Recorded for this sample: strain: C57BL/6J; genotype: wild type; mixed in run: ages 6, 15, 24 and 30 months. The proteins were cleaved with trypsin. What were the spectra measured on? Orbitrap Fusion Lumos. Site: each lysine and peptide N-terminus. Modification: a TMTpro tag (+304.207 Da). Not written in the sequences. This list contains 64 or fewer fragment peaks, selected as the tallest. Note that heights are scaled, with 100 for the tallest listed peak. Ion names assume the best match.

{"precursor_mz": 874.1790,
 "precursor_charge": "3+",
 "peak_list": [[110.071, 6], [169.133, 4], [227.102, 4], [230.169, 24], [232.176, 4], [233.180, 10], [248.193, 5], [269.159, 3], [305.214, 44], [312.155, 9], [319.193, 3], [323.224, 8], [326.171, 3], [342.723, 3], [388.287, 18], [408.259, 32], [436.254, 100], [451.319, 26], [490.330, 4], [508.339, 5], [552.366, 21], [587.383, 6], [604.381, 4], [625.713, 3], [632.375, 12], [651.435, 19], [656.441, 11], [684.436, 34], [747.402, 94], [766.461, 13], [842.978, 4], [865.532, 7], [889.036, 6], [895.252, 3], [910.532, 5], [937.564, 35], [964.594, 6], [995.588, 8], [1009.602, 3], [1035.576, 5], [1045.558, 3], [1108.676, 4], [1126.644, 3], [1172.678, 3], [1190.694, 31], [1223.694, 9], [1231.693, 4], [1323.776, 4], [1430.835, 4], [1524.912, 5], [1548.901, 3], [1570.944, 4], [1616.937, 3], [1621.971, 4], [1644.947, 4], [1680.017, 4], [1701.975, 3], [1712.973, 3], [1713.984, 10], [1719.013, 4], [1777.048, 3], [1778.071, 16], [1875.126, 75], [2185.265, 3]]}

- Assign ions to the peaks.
  451.319 is y1 +K, 552.366 is y2 +T, 651.435 is y3 +V, 766.461 is y4 +D, 865.532 is y5 +V, 964.594 is y6 +V, 1190.694 is y8 +PE, 1680.017 is y10 +GK, 889.036 is y11^2 +P, 937.564 is y12^2 +P, 2185.265 is y15 +PVD, 436.254 is b1 +M, 632.375 is b3 +PV, 747.402 is b4 +D, 1430.835 is b8, 1172.678 is y8-H2O, 408.259 is a1, 604.381 is a3, 227.102 is int(PE), 312.155 is int(PVD), 326.171 is int(PEV), 490.330 is int(GK), 587.383 is int(PGK), 684.436 is int(PPGK), 910.532 is int(PPGKPE), 305.214 is intact tag

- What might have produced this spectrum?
  1) MPVDPPGKPEVVDVTK (99%)

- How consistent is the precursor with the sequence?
  +0.9 ppm, based on a calculated m/z of 874.1782.